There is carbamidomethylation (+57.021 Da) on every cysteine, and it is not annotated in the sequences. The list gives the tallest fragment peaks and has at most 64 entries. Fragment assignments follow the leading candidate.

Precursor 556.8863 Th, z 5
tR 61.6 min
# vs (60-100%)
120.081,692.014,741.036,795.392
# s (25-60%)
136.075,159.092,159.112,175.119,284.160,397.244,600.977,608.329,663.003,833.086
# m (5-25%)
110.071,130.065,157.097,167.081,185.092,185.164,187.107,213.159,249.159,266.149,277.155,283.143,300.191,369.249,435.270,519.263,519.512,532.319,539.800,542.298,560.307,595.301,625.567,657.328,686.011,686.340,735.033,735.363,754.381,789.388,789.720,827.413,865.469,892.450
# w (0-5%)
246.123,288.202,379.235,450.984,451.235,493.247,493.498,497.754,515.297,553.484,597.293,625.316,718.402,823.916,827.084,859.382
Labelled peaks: 175.12 y(1) +R, 288.20 y(2) +L, 435.27 y(3) +F, 532.32 y(4) +P, 718.40 y(5) +W, 865.47 y(6) +F, 539.80 y(8)++ +GR, 608.33 y(9)++ +H, 754.38 y(11)++ +YE, 600.98 y(13)+++ +HR, 663.00 y(14)+++ +W, 692.01 y(15)+++ +S, 741.04 y(16)+++ +F, 795.39 y(17)+++ +Y, 833.09 y(18)+++ +L, 185.09 b(2) +PS, 284.16 b(3) +V, 397.24 b(4) +L, 560.31 b(5) +Y, 515.30 y(4)-NH3, 823.92 y(12)-NH3++, 892.45 y(13)-NH3++, 167.08 b(2)-H2O, 266.15 b(3)-H2O, 379.24 b(4)-H2O, 542.30 b(5)-H2O, 157.10 a(2), 369.25 a(4), 553.48 prec-NH3^5, 159.11 int(SV-CO), 185.16 int(VL-CO), 187.11 int(SV), 213.16 int(VL), 249.16 int(LY-CO), 277.16 int(LY), 300.19 int(SVL), 110.07 H immonium, 120.08 F immonium, 136.08 Y immonium, 159.09 W immonium
Candidates:
1. PSVLYFSWHRYEHGRFWPFLR - 99%
Molecular formula: C137H182N36O28; Theoretical neutral mass: 2779.3924 Da; Explained intensity: 86%; Bonds covered: 16 of 20; Source protein: Polyamine deacetylase HDAC10 (HDAC10, Q969S8); Residues: 187-207; Taxon: Homo sapiens; Precursor neutral mass: 2779.395 Da

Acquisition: The sample analysed here came from Homo sapiens. Precursors were fragmented using HCD.